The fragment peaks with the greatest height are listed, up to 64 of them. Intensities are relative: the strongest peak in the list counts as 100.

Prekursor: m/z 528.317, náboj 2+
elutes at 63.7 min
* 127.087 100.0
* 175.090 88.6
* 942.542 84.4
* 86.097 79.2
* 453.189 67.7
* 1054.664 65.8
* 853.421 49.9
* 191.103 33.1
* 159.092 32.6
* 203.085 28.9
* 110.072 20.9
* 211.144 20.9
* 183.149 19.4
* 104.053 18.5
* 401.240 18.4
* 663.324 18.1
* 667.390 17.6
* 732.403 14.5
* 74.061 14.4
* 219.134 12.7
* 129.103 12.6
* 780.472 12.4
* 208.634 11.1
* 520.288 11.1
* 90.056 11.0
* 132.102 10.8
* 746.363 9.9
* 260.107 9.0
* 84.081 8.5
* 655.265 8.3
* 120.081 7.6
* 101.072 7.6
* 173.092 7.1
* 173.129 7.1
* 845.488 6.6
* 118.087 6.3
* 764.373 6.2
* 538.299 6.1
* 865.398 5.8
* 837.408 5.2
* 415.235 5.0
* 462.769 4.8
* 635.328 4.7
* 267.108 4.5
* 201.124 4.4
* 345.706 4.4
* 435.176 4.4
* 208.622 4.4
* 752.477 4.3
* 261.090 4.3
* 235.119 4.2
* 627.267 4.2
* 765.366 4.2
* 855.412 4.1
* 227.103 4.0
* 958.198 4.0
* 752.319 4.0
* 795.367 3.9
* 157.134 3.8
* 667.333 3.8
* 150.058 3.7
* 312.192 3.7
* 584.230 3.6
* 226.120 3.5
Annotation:
* 132.10 = y1 +I
* 219.13 = y2 +S
* 732.40 = y6
* 845.49 = y7 +L
* 942.54 = y8 +P
* 211.14 = b2 +IP
* 462.77 = b8++
* 201.12 = y2-H2O
* 183.15 = a2
* 74.06 = immonium T
* 84.08 = immonium K-NH3
* 86.10 = immonium L/I
* 110.07 = immonium H
* 120.08 = immonium F
Candidate sequences:
- IPLHKFTSI (confidence 0.98)
Mods: none | Calculated monoisotopic mass: 1054.6175 Da | Bonds covered: 5 of 8 | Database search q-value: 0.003 | Protein match: Cathepsin D (CTSD, P07339) | Order not fixed by the main ion series: H4-T7
Probable co-eluting peptide: AMWEHPITA (2+), giving y1 90.06, y2 191.10, b2 203.09, y4 401.24, y5 538.30, b5 655.27, b6 752.32, y7 853.42, b7 865.40

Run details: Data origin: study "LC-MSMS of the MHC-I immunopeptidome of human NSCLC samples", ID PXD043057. The origin of the sample is Homo sapiens. The sample: material: lung tumor tissue; clinical group: non-small cell lung carcinoma; extract: MHC class I immunoprecipitation (W6/32), eluted peptides. These are peptides measured without any protease digest. The instrument was orbitrap.